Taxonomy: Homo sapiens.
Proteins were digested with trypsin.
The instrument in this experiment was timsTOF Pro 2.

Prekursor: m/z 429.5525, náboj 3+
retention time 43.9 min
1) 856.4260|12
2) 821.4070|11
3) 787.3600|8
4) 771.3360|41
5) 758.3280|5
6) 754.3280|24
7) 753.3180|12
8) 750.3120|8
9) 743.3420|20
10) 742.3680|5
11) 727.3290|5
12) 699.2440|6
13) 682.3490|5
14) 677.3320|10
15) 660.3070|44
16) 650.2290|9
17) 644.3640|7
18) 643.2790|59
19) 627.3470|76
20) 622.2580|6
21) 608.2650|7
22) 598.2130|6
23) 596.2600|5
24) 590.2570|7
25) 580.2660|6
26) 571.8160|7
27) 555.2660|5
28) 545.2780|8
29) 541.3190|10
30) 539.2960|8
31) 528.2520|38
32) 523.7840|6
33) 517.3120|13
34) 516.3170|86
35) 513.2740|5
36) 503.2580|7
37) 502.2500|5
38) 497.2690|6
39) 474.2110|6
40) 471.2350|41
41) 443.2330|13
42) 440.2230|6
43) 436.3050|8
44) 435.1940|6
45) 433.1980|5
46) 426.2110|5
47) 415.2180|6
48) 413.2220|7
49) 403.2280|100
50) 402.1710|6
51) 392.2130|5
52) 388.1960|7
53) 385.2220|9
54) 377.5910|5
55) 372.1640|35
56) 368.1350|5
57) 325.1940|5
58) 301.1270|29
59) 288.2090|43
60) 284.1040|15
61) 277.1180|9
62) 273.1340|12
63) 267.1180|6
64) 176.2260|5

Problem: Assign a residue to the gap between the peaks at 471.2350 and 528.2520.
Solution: A residue mass of 57.0215, that of glycine (G), matches the observed gap of 57.0170.

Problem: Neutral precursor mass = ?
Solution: 1285.636 Da, i.e. (m/z − 1.00728) × 3.

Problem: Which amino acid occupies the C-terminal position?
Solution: R (arginine).

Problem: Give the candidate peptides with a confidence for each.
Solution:
  YHAVGDQLDLR, probability 99%

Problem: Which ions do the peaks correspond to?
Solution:
* 403.2280 = y3+
* 627.3470 = y5-NH3+
* 643.2790 = b6+
* 771.3360 = b7+
* 471.2350 = b4+
* 528.2520 = b5+
* 372.1640 = b3+
* 301.1270 = b2+
* 743.3420 = a7+
* 273.1340 = a2+
* 644.3640 = y5+
* 742.3680 = y6-NH3+

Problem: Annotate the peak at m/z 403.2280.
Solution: Identity of m/z 403.2280: y3+ - the last 3 residues (DLR), charge 1+.

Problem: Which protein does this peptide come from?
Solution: Envoplakin (EVPL, Q92817), residues 731 to 741.

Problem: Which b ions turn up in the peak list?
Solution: b2, b3, b4, b5, b6 and b7.

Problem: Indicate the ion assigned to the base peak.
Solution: At m/z 403.2280: y3+, corresponding to the last 3 residues (DLR), charge 1+.